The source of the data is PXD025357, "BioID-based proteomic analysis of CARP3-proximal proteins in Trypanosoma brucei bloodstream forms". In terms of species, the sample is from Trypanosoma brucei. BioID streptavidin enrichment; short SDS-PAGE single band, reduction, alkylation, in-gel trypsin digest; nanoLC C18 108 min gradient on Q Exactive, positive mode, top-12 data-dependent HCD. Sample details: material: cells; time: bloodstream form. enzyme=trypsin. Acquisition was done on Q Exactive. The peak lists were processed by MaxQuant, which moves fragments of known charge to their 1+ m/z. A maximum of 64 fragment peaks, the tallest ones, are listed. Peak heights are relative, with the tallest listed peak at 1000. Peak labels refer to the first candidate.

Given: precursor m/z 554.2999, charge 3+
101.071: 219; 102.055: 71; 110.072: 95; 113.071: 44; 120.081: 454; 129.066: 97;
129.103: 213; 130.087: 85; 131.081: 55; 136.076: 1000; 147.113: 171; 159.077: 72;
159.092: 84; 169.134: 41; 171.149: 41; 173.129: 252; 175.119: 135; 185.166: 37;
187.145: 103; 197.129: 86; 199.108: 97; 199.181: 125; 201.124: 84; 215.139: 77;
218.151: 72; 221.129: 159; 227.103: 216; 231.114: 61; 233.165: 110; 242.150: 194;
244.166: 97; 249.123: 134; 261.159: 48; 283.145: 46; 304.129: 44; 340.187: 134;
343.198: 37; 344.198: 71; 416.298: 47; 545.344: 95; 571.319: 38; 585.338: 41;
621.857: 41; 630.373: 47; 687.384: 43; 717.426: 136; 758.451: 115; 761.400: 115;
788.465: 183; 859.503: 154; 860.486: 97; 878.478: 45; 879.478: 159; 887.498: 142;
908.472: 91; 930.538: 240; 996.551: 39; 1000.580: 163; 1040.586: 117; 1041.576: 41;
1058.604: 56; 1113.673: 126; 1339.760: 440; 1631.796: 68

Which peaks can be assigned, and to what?
147.113 [y(1)] | 416.298 [y(3)] | 545.344 [y(4)] | 758.451 [y(6)] | 887.498 [y(7)] | 1000.580 [y(8)] | 1113.673 [y(9)] | 621.857 [y(10)^2] | 1339.760 [y(11)] | 159.077 [b(2)] | 129.103 [y(1)-18] | 130.087 [y(1)-17] | 304.129 [b(3)-18] | 131.081 [a(2)] | 340.187 [int. PEI] | 102.055 [immonium E] | 136.076 [immonium Y]

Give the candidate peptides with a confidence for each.
1. GTYPEILENVELRK	0.99

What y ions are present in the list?
y1, y3, y4, y6, y7, y8, y9, y10 and y11.

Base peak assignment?
m/z 136.076: immonium Y, the immonium ion of tyrosine.

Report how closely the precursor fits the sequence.
The theoretical m/z is 554.3017, which gives an error of -3.2 ppm.